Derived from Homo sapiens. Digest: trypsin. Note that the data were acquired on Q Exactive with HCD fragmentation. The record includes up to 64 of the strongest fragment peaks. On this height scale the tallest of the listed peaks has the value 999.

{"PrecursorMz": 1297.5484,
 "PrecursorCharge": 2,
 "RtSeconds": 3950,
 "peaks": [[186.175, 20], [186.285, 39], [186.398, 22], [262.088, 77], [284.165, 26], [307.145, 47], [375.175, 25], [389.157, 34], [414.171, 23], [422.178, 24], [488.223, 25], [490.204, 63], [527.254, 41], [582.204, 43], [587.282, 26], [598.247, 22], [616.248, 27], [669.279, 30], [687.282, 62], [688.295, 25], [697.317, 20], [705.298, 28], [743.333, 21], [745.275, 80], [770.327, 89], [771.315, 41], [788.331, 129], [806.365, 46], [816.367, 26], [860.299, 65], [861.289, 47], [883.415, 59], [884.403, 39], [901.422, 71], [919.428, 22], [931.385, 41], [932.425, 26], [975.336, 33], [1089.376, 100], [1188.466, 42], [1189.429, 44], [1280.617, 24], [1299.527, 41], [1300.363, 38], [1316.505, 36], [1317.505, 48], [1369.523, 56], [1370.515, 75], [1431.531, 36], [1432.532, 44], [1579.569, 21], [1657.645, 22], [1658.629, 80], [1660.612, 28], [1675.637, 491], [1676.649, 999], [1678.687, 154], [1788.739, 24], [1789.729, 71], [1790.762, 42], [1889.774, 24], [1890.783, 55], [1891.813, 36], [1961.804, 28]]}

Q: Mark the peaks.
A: y2 at 307.145 | y3 at 422.178 | y4 at 582.204 | y5 at 745.275 | y6 at 860.299 | y7 at 975.336 | y8 at 1089.376 | y9 at 1188.466 | y10 at 1316.505 | y11 at 1431.531 | y13 at 1675.637 | y14 at 1788.739 | y15 at 1889.774 | b2 at 262.088 | b3 at 375.175 | b4 at 490.204 | b7 at 705.298 | b9 at 919.428 | y13-H2O at 1657.645 | y13-NH3 at 1658.629 | b6-H2O at 616.248 | b7-H2O at 687.282 | b8-H2O at 788.331 | b9-H2O at 901.422 | PFDQ internal at 488.223 | y10 M+1 at 1317.505 | y11 M+1 at 1432.532

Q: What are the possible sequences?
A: TC(+57.02)LDGSATIPFDQVNDDYC(+57.02)DC(+57.02)K
Probability: 99%

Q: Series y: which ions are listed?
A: y2, y3, y4, y5, y6, y7, y8, y9, y10, y11, y13, y14 and y15.

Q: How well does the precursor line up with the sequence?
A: The error is +16.0 ppm relative to the theoretical m/z of 1297.5276.

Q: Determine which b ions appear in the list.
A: b2, b3, b4, b7 and b9.